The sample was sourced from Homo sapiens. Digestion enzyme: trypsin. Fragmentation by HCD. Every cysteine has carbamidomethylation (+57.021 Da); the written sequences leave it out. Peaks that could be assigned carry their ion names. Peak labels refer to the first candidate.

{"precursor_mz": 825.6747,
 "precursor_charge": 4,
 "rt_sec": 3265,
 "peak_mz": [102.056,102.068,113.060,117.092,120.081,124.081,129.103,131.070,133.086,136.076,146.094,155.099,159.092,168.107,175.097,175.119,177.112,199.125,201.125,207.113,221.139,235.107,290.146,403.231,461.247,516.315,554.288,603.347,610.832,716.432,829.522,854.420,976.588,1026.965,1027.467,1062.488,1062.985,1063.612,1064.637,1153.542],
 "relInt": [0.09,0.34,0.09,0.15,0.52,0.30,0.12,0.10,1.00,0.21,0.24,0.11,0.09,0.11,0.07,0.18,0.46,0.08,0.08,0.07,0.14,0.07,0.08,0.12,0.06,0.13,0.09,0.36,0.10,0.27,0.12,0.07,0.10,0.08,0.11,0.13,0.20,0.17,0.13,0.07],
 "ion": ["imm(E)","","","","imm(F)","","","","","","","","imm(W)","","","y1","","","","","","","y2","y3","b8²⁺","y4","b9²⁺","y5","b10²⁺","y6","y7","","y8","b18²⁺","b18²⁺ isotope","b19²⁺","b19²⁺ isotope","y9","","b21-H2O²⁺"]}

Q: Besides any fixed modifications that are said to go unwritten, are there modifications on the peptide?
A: No, there is none to report.

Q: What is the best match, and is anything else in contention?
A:
#1 HLRGDQITWIGGNEEGCEAISFLLSLIDR [probable]